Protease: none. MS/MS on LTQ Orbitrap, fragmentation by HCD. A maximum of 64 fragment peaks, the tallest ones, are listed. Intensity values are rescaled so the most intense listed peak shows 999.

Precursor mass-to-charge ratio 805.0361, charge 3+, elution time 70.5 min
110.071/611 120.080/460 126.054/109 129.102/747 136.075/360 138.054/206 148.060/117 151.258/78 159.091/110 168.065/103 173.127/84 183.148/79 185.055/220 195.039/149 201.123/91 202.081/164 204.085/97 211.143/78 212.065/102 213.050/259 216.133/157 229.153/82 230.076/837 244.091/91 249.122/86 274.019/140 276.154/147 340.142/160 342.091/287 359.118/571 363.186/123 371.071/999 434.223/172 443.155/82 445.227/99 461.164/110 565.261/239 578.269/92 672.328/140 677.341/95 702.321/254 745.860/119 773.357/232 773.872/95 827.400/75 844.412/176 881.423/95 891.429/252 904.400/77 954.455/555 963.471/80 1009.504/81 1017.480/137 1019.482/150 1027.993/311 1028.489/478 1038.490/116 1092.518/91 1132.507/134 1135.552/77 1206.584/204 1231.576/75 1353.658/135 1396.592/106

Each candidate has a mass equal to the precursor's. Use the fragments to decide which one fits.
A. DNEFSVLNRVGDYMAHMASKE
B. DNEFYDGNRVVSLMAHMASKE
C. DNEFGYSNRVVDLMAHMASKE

C (DNEFGYSNRVVDLMAHMASKE). Number of matched b and y ions: 13 for A, 15 for B and 17 for C.

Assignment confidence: 99%
Interpreted peaks:
mz,ion
110.071,imm(H)
120.080,imm(F)
136.075,imm(Y)
148.060,y1
202.081,a2
212.065,b2-H2O
213.050,b2-NH3
216.133,int SK
230.076,b2
244.091,int NE
276.154,y2
340.142,int MAH
342.091,b3-NH3
359.118,b3
363.186,y3
434.223,y4
565.261,y5
702.321,y6
773.357,y7
844.412,y15(2+)
904.400,y8
954.455,y17(2+)
1017.480,y9
1019.482,y18-NH3(2+)
1027.993,y18(2+)
1028.489,y18(2+)+i
1092.518,y19(2+)
1132.507,y10
1231.576,y11